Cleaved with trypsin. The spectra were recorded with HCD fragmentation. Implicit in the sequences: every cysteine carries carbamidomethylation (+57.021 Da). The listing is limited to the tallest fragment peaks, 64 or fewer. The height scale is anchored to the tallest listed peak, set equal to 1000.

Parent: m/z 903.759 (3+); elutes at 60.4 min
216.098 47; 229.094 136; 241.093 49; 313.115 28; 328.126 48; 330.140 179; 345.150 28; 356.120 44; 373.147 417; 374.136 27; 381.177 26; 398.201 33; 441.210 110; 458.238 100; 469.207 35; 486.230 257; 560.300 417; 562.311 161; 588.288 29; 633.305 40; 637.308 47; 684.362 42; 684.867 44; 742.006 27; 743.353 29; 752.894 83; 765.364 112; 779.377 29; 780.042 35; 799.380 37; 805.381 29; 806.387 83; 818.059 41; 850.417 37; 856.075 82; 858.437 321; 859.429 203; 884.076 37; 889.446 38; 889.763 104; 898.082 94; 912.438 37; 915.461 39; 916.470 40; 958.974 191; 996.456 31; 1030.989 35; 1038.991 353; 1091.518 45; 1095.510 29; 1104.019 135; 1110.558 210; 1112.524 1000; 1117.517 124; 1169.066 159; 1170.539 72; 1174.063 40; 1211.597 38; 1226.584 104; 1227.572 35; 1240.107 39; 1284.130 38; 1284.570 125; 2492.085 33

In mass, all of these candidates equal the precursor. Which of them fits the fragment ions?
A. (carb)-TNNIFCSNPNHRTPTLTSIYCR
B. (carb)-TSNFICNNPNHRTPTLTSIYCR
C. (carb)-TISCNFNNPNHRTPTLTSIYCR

A, (carb)-TNNIFCSNPNHRTPTLTSIYCR.

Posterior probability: 0.99
Peak labels: int NN = 229.094 | b2-H2O = 241.093 | a3 = 345.150 | b3-NH3 = 356.120 | b3 = 373.147 | a4 = 458.238 | b4-NH3 = 469.207 | b4 = 486.230 | b5 = 633.305 | y11^2 = 684.362 | y11^2 13C = 684.867 | y12^2 = 752.894 | y6 = 799.380 | y14^2 = 858.437 | precursor-NH3^3 = 898.082 | y15^2 = 915.461 | y16^2 = 958.974 | y17^2 = 1038.991 | y18-NH3^2 = 1104.019 | y9 = 1110.558 | y18^2 = 1112.524 | y19^2 = 1169.066 | y10 = 1211.597